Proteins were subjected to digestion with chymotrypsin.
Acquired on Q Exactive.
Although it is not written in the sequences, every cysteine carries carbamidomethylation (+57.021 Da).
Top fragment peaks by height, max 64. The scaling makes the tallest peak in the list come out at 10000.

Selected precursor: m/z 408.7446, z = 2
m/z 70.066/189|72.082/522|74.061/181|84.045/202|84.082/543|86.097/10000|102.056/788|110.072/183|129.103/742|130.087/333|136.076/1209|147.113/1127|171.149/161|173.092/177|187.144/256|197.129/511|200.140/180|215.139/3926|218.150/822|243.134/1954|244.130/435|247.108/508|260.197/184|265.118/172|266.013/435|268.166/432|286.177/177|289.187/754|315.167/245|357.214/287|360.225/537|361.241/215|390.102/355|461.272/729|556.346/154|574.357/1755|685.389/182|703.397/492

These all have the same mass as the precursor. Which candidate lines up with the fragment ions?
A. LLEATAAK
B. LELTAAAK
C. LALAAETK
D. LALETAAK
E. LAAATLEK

Choose B, LELTAAAK.

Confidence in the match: almost certain
Matched peaks: [(74.061, "immonium T"), (84.045, "immonium E-18"), (84.082, "immonium K-17"), (86.097, "immonium L/I"), (102.056, "immonium E"), (129.103, "y1-18"), (130.087, "y1-17"), (147.113, "y1"), (173.092, "internal TA"), (200.140, "y2-18"), (215.139, "a2"), (218.150, "y2"), (243.134, "b2"), (244.130, "internal TAA"), (268.166, "internal LTA-18"), (286.177, "internal LTA"), (289.187, "y3"), (315.167, "internal TAAA"), (357.214, "internal LTAA"), (360.225, "y4"), (461.272, "y5"), (556.346, "y6-18"), (574.357, "y6"), (685.389, "y7-18"), (703.397, "y7")]